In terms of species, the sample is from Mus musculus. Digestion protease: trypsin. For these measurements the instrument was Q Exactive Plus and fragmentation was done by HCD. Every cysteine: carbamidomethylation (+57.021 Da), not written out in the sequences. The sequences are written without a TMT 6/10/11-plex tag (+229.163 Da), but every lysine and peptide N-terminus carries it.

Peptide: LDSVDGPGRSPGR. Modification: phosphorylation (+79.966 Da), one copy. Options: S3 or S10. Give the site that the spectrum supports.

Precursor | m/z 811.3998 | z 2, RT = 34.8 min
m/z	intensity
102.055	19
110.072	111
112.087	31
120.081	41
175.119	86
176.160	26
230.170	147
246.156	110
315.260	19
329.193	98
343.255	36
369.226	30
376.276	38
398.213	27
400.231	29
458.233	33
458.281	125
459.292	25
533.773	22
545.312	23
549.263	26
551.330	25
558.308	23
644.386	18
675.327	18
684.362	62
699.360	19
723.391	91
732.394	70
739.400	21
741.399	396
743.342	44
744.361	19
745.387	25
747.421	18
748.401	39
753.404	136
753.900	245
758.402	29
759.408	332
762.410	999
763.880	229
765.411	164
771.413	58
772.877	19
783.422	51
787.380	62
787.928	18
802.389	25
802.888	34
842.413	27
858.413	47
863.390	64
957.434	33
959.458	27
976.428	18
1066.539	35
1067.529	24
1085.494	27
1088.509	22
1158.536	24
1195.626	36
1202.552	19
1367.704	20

The modification sits at S10, so the peptide is LDSVDGPGRS[+79.9663]PGR. Placement on S10 fits b3+ at 545.312, b5+ at 759.408 and y8+ at 863.390; placement on S3 does not.

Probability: 99%
Labelled peaks: 112.09 immonium R-NH3; 175.12 y1+; 230.17 tag ion; 315.26 a1+; 329.19 y3+; 343.26 b1+; 398.21 y4-H3PO4+; 458.28 b2+; 533.77 y11-H3PO4++; 545.31 b3+; 644.39 b4+; 741.40 b5-H2O+; 759.41 b5+; 762.41 prec-H3PO4++; 765.41 y8-H3PO4+; 802.39 prec-H2O++; 802.89 prec-NH3++; 863.39 y8+; 1066.54 y11-H3PO4+; 1195.63 b10-H3PO4+
Likely co-fragmented peptide: EQAGGDATENFEDVGHSTDAR [z=3] - 246.16 y2+; 549.26 y5+; 558.31 b3+; 743.34 y7+; 787.38 b6+; 842.41 y8+; 858.41 b7+; 957.43 y9+; 959.46 b8+; 1088.51 b9+; 1202.55 b10+